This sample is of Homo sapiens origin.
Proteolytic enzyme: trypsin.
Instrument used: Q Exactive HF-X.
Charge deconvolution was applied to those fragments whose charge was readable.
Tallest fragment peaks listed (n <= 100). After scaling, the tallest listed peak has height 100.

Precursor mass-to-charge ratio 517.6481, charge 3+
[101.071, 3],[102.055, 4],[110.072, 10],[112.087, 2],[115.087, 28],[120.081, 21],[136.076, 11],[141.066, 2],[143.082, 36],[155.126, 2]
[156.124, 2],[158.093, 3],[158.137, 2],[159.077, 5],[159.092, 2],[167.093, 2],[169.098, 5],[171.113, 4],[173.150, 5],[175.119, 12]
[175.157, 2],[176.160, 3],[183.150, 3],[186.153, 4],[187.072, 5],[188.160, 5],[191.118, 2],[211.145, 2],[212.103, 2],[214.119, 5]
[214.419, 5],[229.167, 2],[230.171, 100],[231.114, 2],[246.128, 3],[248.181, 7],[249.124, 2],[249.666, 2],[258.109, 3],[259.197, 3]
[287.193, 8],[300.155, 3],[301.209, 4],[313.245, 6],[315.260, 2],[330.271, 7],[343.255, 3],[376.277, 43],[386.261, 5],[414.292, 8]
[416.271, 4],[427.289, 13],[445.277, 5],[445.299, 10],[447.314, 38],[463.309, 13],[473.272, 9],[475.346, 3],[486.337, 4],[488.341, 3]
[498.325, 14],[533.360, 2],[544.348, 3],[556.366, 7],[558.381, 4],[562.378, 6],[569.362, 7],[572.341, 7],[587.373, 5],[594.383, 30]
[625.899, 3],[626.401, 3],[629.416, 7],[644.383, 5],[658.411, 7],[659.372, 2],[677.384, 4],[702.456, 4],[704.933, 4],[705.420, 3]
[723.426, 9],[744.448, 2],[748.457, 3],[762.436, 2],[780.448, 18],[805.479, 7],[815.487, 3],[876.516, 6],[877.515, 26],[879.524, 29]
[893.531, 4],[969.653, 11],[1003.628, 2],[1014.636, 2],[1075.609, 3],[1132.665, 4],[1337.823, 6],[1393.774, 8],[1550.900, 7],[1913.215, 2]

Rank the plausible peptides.
AAASK[+229.1629]LGEFAK[+229.1629]
Posterior probability: 99%

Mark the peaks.
102.055 [imm(E)] | 115.087 [a2] | 120.081 [imm(F)] | 143.082 [b2] | 214.119 [b3] | 230.171 [intact tag] | 300.155 [int(LGE)] | 376.277 [y1] | 447.314 [y2] | 558.381 [int(SK[+229.1629]L)] | 587.373 [int(AASK[+229.1629])] | 594.383 [y3] | 625.899 [y7++] | 626.401 [y7++ isotope] | 629.416 [int(ASK[+229.1629]L)] | 658.411 [b5] | 704.933 [y9++] | 705.420 [y4-H2O] | 723.426 [y4] | 762.436 [y5-H2O] | 780.448 [y5] | 893.531 [y6] | 1337.823 [y8]

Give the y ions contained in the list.
y1, y2, y3, y4, y5, y6, y7, y8 and y9.

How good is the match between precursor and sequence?
Taking 517.6484 as the calculated m/z, the error equals -0.6 ppm.

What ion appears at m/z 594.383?
Assignment for m/z 594.383: y3, i.e. the last 3 residues (FAK), charge 1+.